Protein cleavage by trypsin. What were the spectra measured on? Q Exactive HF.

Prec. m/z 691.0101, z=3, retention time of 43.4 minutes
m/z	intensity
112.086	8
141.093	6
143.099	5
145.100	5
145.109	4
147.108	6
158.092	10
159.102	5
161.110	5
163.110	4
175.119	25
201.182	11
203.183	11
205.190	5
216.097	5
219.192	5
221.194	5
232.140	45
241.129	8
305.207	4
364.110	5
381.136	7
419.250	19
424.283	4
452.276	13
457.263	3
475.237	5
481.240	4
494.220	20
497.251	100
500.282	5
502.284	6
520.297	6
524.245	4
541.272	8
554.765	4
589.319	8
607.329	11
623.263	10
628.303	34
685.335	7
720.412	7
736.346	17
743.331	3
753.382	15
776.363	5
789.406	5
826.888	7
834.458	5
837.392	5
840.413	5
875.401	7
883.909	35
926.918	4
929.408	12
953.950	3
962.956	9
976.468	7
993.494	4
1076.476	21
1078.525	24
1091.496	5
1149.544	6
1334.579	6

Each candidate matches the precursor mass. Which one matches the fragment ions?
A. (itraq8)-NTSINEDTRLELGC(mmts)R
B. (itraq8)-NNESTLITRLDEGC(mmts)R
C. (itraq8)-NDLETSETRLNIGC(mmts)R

Select A ((itraq8)-NTSINEDTRLELGC(mmts)R). Ion types: b and y; matched: 17 for A, 5 for B and 6 for C.

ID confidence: 0.99
Peak labels: y1 = 175.119, y3 = 381.136, y4 = 494.220, y5 = 623.263, y6 = 736.346, y8 = 993.494, y8++ = 497.251, y9++ = 554.765, y13++ = 776.363, y14++ = 826.888, b1 = 419.250, b2 = 520.297, b3 = 607.329, b4 = 720.412, b5 = 834.458, b7 = 1078.525, b11++ = 789.406, y1-NH3 = 158.092, y3-NH3 = 364.110, y8-NH3 = 976.468, y9-NH3 = 1091.496, y11-NH3 = 1334.579, b3-H2O = 589.319, precursor-NH3+++ = 685.335, internal-TRLE = 500.282, immonium R-NH3 = 112.086